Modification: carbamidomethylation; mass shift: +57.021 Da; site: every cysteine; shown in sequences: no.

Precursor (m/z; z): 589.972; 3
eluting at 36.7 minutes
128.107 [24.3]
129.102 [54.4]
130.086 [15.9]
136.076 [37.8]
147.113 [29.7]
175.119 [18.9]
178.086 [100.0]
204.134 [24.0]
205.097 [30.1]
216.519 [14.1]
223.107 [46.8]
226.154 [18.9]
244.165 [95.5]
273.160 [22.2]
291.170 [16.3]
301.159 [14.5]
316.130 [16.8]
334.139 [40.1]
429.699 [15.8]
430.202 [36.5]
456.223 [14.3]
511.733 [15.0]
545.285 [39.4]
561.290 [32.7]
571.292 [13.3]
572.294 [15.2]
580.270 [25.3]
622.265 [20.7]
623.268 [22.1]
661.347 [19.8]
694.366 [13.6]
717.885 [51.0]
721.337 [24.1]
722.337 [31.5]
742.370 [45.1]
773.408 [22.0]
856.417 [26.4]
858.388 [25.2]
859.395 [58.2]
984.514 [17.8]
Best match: [+42.0106]-YQLSIHKNPNASEPK
Match confidence: likely
Peak labels: 129.102 = y_1-18, 130.086 = y_1-17, 136.076 = Imm-Y, 147.113 = y_1, 178.086 = a_1, 226.154 = y_2-18, 244.165 = y_2, 316.130 = b_2-18, 334.139 = b_2, 430.202 = b_3-17, 561.290 = y_10^2+, 661.347 = y_12^2+, 717.885 = y_13^2+, 742.370 = y_7, 773.408 = y_14-17^2+, 856.417 = y_8, 984.514 = y_9

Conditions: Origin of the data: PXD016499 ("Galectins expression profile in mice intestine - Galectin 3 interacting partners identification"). The sample was taken from Mus musculus. The sample: strain: C57BL/6; material: jejunum enterocytes. Proteins were digested with trypsin. The fragmentation method was HCD.